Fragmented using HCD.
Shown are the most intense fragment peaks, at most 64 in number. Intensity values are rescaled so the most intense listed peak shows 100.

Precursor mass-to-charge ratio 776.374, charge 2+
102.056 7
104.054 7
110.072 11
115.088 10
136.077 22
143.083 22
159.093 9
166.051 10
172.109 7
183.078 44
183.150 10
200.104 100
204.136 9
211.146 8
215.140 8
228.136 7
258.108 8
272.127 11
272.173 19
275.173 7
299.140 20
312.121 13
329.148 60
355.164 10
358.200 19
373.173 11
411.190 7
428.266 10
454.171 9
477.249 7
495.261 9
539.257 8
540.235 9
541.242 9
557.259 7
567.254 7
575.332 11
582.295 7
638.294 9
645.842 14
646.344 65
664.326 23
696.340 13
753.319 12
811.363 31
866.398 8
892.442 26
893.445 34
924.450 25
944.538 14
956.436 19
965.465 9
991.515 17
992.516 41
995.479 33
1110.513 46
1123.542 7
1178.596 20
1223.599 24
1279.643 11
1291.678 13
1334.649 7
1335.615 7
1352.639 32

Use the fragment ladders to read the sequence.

For precursor m/z 776.374 and charge 2+: neutral mass 1550.733 Da.

The y-ion series, read from the C-terminus, with a start of 19.018 (water plus a proton):
y? 358.200: +339.182 = an unread stretch
y? 495.261: +137.061 = H
y? 582.295: +87.034 = S
y? 696.340: +114.045 = N
y? 811.363: +115.023 = D
y? 924.450: +113.087 = L/I
y? 995.479: +71.029 = A
y? 1110.513: +115.034 = D
y? 1223.599: +113.086 = L/I
y? 1352.639: +129.040 = E
The last y ion falls 199.10 short of MH+, which corresponds to tentatively A + Q, order unknown

b ions: N-terminus first, starting mass one proton (1.007):
b2 200.104: +199.097 = tentatively A + Q, order unknown
b3 329.148: +129.044 = E
b5 557.259: +228.111 = tentatively D + L/I, or E + V, or M + P, order unknown

Together the steps give {199.097}ELDALDNSH{339.182}, with each open stretch written as its mass. Read L as L or I.

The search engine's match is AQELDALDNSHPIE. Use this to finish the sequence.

199.097: AQ, 199.096 by calculation
339.182: PIE, 339.179 by calculation
The whole peptide comes to 1550.721 Da, against 1550.733 measured.

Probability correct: 99%
Labelled peaks: b2 at 200.10; b3 at 329.15; y10 at 1110.51; b2-NH3 at 183.08; y9 at 995.48; y12 at 1352.64; y7 at 811.36; y8 at 924.45; y11 at 1223.60; y3 at 358.20; b3-NH3 at 312.12; y6 at 696.34; immonium H at 110.07; int(PI-CO) at 183.15; y4 at 495.26; int(DNSH) at 454.17; b5-NH3 at 540.24; int(PI) at 211.15; int(QE) at 258.11; y12-NH3 at 1335.62; a2 at 172.11; y5 at 582.30; b5 at 557.26; immonium E at 102.06; y4-H2O at 477.25
Looks chimeric with: AAETWVDISSNTAGK/2 at m/z 775.38, with b2 at 143.08; y2 at 204.14; b3 at 272.13; y3 at 275.17; b4 at 373.17; y7 at 664.33; y9 at 892.44; y10 at 991.52